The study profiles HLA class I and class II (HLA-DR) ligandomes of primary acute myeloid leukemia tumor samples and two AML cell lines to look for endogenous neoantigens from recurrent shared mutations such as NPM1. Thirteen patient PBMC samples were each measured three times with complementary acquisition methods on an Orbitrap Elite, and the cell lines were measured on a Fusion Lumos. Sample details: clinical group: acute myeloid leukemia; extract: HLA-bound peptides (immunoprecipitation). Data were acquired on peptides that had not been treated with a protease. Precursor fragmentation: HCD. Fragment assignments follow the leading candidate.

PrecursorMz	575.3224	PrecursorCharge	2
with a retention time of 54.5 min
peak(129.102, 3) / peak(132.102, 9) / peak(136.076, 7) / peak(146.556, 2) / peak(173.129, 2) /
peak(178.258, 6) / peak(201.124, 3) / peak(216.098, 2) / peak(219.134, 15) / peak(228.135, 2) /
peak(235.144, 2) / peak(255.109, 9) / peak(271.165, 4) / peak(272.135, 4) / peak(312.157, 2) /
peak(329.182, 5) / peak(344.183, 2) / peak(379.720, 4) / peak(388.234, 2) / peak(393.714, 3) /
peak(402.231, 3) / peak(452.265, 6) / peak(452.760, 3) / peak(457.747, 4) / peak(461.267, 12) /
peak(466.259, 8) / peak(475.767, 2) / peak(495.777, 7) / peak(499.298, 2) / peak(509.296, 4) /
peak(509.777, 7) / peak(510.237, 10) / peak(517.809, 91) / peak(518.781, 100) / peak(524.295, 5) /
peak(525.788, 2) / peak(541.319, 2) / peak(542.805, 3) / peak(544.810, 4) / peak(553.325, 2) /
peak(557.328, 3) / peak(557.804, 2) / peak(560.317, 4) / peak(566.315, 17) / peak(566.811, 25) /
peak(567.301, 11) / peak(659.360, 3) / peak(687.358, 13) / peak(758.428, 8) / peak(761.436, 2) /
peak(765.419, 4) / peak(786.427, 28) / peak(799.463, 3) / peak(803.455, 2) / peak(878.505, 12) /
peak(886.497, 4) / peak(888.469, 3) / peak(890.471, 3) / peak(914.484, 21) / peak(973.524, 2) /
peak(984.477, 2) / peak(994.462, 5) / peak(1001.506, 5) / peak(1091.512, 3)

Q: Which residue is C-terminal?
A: Leucine or isoleucine, symbol L/I.

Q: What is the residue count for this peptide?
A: 9 residues long.

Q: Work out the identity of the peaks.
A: y8^2 at 517.81, b6-NH3 at 786.43, prec-NH3^2 at 566.81, b7-NH3 at 914.48, prec-H2O^2 at 566.32, y2 at 219.13, b5-NH3 at 687.36, y7 at 878.51, b2-NH3 at 255.11, y1 at 132.10, b7^2 at 466.26, b8^2 at 509.78, Imm-Y at 136.08, b8-NH3 at 1001.51, b4-NH3 at 524.30, y3-H2O at 329.18, b7-NH3^2 at 457.75, b4^2 at 271.17, y6 at 765.42, y8-NH3^2 at 509.30, b2 at 272.14, b6-NH3^2 at 393.71, y2-H2O at 201.12, b6^2 at 402.23, QS internal at 216.10, b6 at 803.46, b5-NH3^2 at 344.18, b4 at 541.32, VQ internal at 228.14

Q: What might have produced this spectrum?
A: DRIRYVQSL
Estimated confidence: 99%

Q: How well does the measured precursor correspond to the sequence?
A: The error is 0.0 ppm, given a calculated m/z of 575.3224.